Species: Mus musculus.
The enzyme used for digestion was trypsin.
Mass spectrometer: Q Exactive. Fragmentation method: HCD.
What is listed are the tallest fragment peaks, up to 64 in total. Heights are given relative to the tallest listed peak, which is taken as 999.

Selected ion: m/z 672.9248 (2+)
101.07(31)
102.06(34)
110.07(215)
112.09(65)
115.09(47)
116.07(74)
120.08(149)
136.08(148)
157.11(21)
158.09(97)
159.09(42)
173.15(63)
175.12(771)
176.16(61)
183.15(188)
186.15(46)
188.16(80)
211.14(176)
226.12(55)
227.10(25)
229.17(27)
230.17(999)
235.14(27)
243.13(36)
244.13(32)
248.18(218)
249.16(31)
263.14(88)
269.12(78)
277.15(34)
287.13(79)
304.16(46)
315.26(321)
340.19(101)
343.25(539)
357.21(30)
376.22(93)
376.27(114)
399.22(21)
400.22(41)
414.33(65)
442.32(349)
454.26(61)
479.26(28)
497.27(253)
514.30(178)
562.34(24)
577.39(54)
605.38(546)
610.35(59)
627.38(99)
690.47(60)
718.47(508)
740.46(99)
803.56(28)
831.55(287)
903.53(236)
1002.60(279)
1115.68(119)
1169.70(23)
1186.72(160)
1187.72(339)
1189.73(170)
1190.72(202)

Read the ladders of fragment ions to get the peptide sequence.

In neutral form, the 2+ precursor at m/z 672.9248 has a mass of 1343.835 Da.

Series: y; read from: C-terminus; start: water plus a proton (19.018):
y1 175.12: +156.10 = R
y2 304.16: +129.04 = E
y4 514.30: +210.14 = possibly L/I + P (order not shown)
y5 627.38: +113.08 = L/I
y6 740.46: +113.08 = L/I
y7 903.53: +163.07 = Y
y8 1002.60: +99.07 = V
Difference between MH+ and the last y ion: 342.24 = L/I with the terminal +229.16

For the b series, read from the N-terminus and start from a proton (1.007):
b1 343.25: +342.24 = L/I with the terminal +229.16
b2 442.32: +99.07 = V
b3 605.38: +163.06 = Y
b4 718.47: +113.09 = L/I
b5 831.55: +113.08 = L/I

That gives (+229.16)-LVYLL[gap 210.14]ER; these steps do not settle the rest. L = Leu or Ile.

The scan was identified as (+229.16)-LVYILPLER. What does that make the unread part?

Gap 210.14 -> PL (210.137)
Total: 1343.838 Da calculated, 1343.835 Da from the precursor.

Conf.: 99%
Peak assignments:
Imm-E	102.06
Imm-R-NH3	112.09
Imm-Y	136.08
y1-H2O	157.11
y1-NH3	158.09
y1	175.12
internal LP-CO	183.15
internal LP	211.14
intact tag	230.17
internal VY-CO	235.14
internal LE	243.13
internal YI-CO	249.16
internal VY	263.14
internal YI	277.15
y2-NH3	287.13
y2	304.16
a1	315.26
internal PLE	340.19
b1	343.25
internal VYI	376.22
y3-NH3	400.22
a2	414.33
b2	442.32
y4-NH3	497.27
y4	514.30
a3	577.39
b3	605.38
y5-NH3	610.35
y5	627.38
a4	690.47
b4	718.47
y6	740.46
a5	803.56
b5	831.55
y7	903.53
y8	1002.60